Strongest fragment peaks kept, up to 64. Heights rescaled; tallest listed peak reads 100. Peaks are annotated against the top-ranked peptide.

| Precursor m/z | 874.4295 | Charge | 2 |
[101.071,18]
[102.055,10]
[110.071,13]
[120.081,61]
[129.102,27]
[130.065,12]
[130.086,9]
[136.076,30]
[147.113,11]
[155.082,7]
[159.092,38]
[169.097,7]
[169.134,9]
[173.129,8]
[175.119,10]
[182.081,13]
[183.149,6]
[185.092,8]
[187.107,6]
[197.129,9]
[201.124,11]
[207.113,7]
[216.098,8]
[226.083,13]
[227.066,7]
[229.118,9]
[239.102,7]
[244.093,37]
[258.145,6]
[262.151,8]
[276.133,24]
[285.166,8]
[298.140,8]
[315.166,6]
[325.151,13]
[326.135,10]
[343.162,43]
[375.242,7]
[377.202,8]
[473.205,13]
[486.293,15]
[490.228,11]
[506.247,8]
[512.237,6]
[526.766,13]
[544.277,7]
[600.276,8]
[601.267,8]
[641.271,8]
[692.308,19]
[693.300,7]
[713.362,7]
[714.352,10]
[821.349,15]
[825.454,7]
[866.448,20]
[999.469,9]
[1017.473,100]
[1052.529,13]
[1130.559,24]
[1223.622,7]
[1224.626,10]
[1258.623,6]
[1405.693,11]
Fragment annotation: 147.113 y1; 377.202 y3; 506.247 y4; 692.308 y6; 821.349 y7; 1017.473 y9; 1130.559 y10; 1258.623 y11; 1405.693 y12; 244.093 b2; 343.162 b3; 490.228 b4; 129.102 y1-H2O; 130.086 y1-NH3; 258.145 y2-H2O; 999.469 y9-H2O; 226.083 b2-H2O; 227.066 b2-NH3; 325.151 b3-H2O; 326.135 b3-NH3; 473.205 b4-NH3; 600.276 b5-H2O; 601.267 b5-NH3; 713.362 b6-H2O; 714.352 b6-NH3; 101.071 a1; 216.098 a2; 315.166 a3; 169.134 int(PV-CO); 197.129 int(PV); 201.124 int(VE-CO); 229.118 int(VE); 276.133 int(FQ); 512.237 int(PVEGE); 102.055 Imm-E; 120.081 Imm-F
Leading candidate: QDVFQLPVEGEETEK (90%)
Elemental formula: C76H118N18O29; Calculated mass: 1746.8312 Da; Precursor mass error: +7.6 ppm; Share of listed intensity explained: 66%; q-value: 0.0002; Source protein: LD11307p (Dmel\CG8545, A1Z909); Position in protein: 269-283; Organism: Drosophila melanogaster; Precursor neutral mass: 1746.844 Da

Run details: The material is from Drosophila melanogaster. The sample was digested using trypsin. Run on Q Exactive, fragmented with HCD.